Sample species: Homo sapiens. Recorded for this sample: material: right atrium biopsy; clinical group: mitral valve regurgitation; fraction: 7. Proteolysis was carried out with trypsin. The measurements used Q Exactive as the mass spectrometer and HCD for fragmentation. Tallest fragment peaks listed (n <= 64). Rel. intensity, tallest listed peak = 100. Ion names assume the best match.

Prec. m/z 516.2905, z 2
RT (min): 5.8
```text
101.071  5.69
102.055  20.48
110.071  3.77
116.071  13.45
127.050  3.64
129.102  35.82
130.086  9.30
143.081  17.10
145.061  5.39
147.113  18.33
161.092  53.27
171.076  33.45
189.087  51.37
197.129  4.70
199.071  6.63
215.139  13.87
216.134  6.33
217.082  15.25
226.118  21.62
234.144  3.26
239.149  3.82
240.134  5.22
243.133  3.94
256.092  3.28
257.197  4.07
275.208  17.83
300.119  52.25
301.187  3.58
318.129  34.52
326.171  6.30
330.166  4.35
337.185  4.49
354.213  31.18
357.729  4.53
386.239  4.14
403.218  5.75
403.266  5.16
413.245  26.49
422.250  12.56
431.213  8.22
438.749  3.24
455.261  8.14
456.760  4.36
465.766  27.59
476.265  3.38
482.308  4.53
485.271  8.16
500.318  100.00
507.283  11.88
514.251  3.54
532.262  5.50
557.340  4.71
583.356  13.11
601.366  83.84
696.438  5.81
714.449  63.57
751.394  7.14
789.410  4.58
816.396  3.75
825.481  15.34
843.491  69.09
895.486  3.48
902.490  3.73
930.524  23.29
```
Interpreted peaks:
500.318: y4+
601.366: y5+
843.491: y7+
714.449: y6+
161.092: a2+
300.119: b3-H2O+
189.087: b2+
129.102: y1-H2O+
318.129: b3+
171.076: b2-H2O+
354.213: internal-PQK
465.766: y8++
413.245: y7-H2O++
930.524: y8+
226.118: internal-PQ
102.055: immonium E
147.113: y1+
275.208: y2+
825.481: y7-H2O+
217.082: internal-SE
215.139: internal-IT
583.356: y5-H2O+
422.250: y7++
507.283: precursor-H2O++
130.086: y1-NH3+
431.213: b4+
455.261: internal-TPQK
199.071: internal-SE-H2O
696.438: y6-H2O+
403.218: a4+
101.071: immonium Q
532.262: b5+
403.266: y3+
197.129: internal-IT-H2O
482.308: y4-H2O+
357.729: y6++
456.760: y8-H2O++
330.166: internal-SEI
386.239: y3-NH3+
257.197: y2-H2O+
243.133: internal-EI
301.187: y5++
514.251: b5-H2O+
First choice: TSEITPQKK
How sure: firm
Chemical formula: C44H78N12O16 | Precursor error: +0.6 ppm | Observed mass: 1030.566 Da